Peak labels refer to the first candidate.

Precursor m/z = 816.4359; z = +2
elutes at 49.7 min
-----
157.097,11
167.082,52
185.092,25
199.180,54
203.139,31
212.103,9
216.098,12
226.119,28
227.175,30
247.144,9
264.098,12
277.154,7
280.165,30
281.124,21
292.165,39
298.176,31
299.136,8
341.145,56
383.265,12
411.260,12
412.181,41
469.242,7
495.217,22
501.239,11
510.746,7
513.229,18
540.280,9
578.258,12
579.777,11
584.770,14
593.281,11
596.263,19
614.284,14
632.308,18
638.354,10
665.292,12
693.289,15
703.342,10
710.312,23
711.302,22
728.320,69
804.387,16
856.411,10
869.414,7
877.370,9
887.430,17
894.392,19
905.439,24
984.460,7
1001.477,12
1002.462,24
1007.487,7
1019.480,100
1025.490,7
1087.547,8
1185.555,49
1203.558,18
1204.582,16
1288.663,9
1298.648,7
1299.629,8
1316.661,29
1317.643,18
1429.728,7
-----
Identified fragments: 203.14 -> y2 +LA, 292.17 -> b2 +YK, 632.31 -> b5 +PQD, 703.34 -> b6 +A, 804.39 -> b7 +T, 905.44 -> b8 +T, 1019.48 -> b9 +N, 1203.56 -> b11 +PS, 1316.66 -> b12 +L, 1429.73 -> b13 +I, 614.28 -> b5-H2O, 887.43 -> b8-H2O, 1001.48 -> b9-H2O, 1002.46 -> b9-NH3, 501.24 -> b9-H2O++, 1185.56 -> b11-H2O, 593.28 -> b11-H2O++, 1298.65 -> b12-H2O, 1299.63 -> b12-NH3, 1288.66 -> a12, 280.17 -> int(PSL-H2O), 281.12 -> int(NPS-H2O), 298.18 -> int(PSL), 299.14 -> int(NPS), 341.15 -> int(PQD), 411.26 -> int(PSLI), 412.18 -> int(PQDA), 469.24 -> int(KPQD), 513.23 -> int(PQDAT)
Sequences that fit:
* YKPQDATTNPSLILA, firm
Formula: C73H118N18O24 | Calculated monoisotopic mass: 1630.8566 Da | Error: +0.4 ppm | Matched intensity: 52% | Cleavages seen: 9 of 14 | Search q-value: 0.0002 | Source protein: Transaldolase (MMYC01_207653, A0A175VW03) | Protein positions: 28-42 | Measured neutral mass: 1630.857 Da

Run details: Organism: Madurella mycetomatis. Recorded for this sample: strain: MM55; material: mycelia; treatment: iron limitation; time: 7 days; medium: iron-deplete yeast nitrogen base with glucose and glutamine, pH 6.5; extract: SDS lysate, FASP tryptic digest. Digestion of the proteins employed trypsin. MS/MS on Q Exactive, fragmentation by HCD.